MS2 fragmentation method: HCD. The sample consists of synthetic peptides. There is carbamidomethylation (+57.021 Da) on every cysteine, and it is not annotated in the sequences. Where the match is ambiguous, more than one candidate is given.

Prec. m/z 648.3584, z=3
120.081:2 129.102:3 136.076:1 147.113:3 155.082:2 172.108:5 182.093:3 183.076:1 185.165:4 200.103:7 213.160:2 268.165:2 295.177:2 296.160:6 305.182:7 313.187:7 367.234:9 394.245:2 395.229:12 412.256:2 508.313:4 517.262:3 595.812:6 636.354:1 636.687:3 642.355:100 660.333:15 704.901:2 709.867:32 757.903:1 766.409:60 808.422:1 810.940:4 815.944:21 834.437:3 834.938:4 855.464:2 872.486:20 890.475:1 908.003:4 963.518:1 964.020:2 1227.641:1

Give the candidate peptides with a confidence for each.
QALVLVEFLQREPDGTK - 99%

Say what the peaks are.
642.36 parent-H2O+++, 766.41 y13++, 709.87 y12++, 815.94 y14++, 872.49 y15++, 660.33 y11++, 395.23 b4-NH3, 305.18 y3, 313.19 b3, 200.10 b2, 296.16 b3-NH3, 595.81 y10++, 172.11 a2, 908.00 y16++, 508.31 b5-NH3, 810.94 b14-H2O++, 185.17 internal-LV-CO, 517.26 y5, 182.09 b2-H2O, 129.10 y1-H2O, 147.11 y1, 120.08 immonium F, 213.16 internal-LV, 295.18 b3-H2O, 412.26 b4, 704.90 b12-H2O++, 394.25 b4-H2O, 183.08 b2-NH3, 890.48 b16-NH3++, 757.90 y13-NH3++

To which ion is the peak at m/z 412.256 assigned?
Ion: b4. m/z: 412.256. Corresponds to the first 4 residues (QALV), charge 1+.